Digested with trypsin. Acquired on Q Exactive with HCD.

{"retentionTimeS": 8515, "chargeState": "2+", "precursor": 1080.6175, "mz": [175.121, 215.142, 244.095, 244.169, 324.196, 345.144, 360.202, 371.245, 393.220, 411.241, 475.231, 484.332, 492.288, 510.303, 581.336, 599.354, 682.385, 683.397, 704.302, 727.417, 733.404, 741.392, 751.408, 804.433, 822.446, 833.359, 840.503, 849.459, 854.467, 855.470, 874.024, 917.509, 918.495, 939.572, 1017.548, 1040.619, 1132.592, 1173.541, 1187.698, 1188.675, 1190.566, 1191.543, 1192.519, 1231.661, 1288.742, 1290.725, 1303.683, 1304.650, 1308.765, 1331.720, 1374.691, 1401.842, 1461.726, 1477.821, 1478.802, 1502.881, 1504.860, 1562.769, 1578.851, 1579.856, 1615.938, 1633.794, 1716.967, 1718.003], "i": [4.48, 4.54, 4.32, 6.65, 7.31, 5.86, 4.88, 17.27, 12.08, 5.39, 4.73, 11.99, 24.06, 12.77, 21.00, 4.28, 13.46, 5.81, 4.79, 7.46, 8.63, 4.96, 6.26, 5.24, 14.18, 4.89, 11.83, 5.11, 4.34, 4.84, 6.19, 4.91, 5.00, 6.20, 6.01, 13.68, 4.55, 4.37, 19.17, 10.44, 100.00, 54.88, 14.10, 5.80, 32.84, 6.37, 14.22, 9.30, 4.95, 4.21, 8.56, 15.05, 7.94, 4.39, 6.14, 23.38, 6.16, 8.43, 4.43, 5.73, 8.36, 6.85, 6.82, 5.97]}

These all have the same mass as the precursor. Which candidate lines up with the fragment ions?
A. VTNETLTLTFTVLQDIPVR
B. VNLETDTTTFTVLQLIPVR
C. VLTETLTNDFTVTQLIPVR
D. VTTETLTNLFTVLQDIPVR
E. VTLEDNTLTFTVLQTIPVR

Answer A: VTNETLTLTFTVLQDIPVR.

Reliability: secure, 99%
Peak assignments: {"175.121": "y1", "371.245": "y3", "484.332": "y4", "599.354": "y5", "727.417": "y6", "840.503": "y7", "939.572": "y8", "1040.619": "y9", "1187.698": "y10", "1288.742": "y11", "1401.842": "y12", "1502.881": "y13", "1615.938": "y14", "581.336": "y5-H2O", "741.392": "b7-H2O", "854.467": "b8-H2O", "855.470": "b8-NH3", "1303.683": "b12-NH3", "345.144": "internal-TNE"}